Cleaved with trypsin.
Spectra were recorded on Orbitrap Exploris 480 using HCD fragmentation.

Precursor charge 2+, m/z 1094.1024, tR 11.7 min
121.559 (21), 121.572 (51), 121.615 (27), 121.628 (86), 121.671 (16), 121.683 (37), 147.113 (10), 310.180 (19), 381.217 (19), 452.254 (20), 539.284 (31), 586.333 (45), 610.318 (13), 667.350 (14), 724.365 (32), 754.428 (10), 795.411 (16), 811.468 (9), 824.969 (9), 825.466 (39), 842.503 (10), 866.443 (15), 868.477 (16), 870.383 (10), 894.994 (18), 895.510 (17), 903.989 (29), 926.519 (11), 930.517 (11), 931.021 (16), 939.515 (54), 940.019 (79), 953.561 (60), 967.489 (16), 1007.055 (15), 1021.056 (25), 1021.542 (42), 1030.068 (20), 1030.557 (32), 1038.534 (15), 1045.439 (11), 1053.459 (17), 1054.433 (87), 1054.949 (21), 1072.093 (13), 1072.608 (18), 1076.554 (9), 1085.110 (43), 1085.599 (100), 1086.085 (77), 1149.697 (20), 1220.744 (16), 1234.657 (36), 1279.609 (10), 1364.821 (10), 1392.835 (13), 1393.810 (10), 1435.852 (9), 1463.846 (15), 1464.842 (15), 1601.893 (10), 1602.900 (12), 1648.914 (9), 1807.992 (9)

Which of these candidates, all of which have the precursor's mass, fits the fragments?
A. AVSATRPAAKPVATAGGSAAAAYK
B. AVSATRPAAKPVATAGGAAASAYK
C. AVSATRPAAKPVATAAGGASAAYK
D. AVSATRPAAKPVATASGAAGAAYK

The answer is C. The counts of b and y ions that match are 18 for A, 20 for B, 25 for C and 18 for D.

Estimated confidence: confident, 99%
Identified fragments: 147.113 y1, 310.180 y2, 381.217 y3, 452.254 y4, 539.284 y5, 610.318 y6, 667.350 y7, 724.365 y8, 795.411 y9, 866.443 y10, 967.489 y11, 1038.534 y12, 1234.657 y14, 1601.893 y18, 586.333 b6, 754.428 b8, 825.466 b9, 953.561 b10, 1149.697 b12, 1220.744 b13, 1392.835 b15, 1463.846 b16, 1648.914 b19, 824.969 b19^2, 868.477 b20^2, 903.989 b21^2, 939.515 b22^2, 1021.056 b23^2, 894.994 b21-H2O^2, 930.517 b22-H2O^2, 931.021 b22-NH3^2, 1364.821 a15, 1435.852 a16, 1085.110 precursor-H2O^2, 1085.599 precursor-NH3^2, 940.019 b22^2+i, 1464.842 b16+i, 1602.900 y18+i